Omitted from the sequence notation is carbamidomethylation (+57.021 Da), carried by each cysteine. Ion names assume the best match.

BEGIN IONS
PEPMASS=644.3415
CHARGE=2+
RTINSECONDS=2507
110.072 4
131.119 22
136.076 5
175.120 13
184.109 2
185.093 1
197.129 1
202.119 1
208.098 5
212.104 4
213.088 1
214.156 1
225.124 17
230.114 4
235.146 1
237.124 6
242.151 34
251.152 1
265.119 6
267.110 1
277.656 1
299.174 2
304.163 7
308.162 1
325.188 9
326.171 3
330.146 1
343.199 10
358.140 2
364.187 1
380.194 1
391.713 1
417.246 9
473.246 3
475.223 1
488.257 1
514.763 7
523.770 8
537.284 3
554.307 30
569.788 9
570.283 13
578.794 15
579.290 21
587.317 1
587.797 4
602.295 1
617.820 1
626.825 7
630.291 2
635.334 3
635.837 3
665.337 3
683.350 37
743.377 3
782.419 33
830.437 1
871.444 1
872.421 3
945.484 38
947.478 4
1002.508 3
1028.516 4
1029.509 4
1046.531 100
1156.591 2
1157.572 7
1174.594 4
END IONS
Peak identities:
mz,ion
175.120,y1 +R
304.163,y2 +E
417.246,y3 +I
554.307,y4 +H
683.350,y5 +E
782.419,y6 +V
391.713,y6 2+
945.484,y7 +Y
473.246,y7 2+
1046.531,y8 +T
523.770,y8 2+
1174.594,y9 +Q
587.797,y9 2+
242.151,b2 +IQ
343.199,b3 +T
537.284,y4-NH3
665.337,y5-H2O
1028.516,y8-H2O
1029.509,y8-NH3
514.763,y8-H2O 2+
1157.572,y9-NH3
578.794,y9-H2O 2+
579.290,y9-NH3 2+
225.124,b2-NH3
325.188,b3-H2O
326.171,b3-NH3
488.257,b4-H2O
587.317,b5-H2O
214.156,a2
635.334,p-H2O 2+
202.119,internal-QT-CO
212.104,internal-QT-H2O
230.114,internal-QT
237.124,internal-TY-CO
251.152,internal-HI
265.119,internal-TY
267.110,internal-EH
364.187,internal-TYV
380.194,internal-EHI
110.072,H immonium
136.076,Y immonium
635.837,p-H2O 2+ 13C
Plausible peptides:
1) IQTYVEHIER (very strong)
Formula: C57H90N16O18; Precursor mass error: +5.1 ppm; From protein: C-Jun-amino-terminal kinase-interacting protein 3 (MAPK8IP3, Q9UPT6); Protein's organism: Homo sapiens; Observed mass: 1286.668 Da

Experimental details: The sample analysed here came from Homo sapiens. Fragmentation by HCD.